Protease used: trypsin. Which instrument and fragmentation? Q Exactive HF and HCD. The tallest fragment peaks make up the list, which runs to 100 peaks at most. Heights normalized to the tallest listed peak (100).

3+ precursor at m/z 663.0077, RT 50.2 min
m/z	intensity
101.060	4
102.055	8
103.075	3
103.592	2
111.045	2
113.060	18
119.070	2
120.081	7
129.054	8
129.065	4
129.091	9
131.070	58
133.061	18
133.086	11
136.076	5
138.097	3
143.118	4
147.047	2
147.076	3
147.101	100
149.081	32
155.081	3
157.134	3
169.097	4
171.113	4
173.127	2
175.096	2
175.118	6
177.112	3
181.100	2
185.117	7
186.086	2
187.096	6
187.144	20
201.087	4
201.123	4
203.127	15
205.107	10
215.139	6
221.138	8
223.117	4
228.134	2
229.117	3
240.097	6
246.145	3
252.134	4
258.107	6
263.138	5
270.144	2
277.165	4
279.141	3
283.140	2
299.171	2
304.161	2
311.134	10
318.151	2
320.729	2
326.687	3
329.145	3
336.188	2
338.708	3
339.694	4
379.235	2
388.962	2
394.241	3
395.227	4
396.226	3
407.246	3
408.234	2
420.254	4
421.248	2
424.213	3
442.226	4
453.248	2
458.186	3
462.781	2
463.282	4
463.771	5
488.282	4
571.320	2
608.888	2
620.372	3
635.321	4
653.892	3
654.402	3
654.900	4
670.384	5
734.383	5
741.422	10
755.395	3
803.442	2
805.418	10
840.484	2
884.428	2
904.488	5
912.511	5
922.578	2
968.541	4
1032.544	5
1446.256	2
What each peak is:
y1 +R: 175.118
y2 +E: 304.161
y4 +AL: 488.282
y5 +M[Oxidation]: 635.321
y6 +V: 734.383
y7 +A: 805.418
y8 +V: 904.488
y10 +GA: 1032.544
b2 +EQ: 258.107
b3 +A: 329.145
b4 +I: 442.226
b7 +IAE: 755.395
b8 +E: 884.428
y5-CH4SO: 571.320
y6-CH4SO: 670.384
y7-CH4SO: 741.422
b2-H2O: 240.097
b3-H2O: 311.134
b4-H2O: 424.213
a1: 102.055
Match: EQAIIAEEAGAVAVM[Oxidation]ALER, 90%
Mods: oxidation on M15 | Molecular formula: C84H143N23O30S | Bonds covered: 13 of 18 | Measured neutral mass: 1986.001 Da | Order not fixed by the main ion series: E1-Q2, I5-E7, G10-A11, A16-L17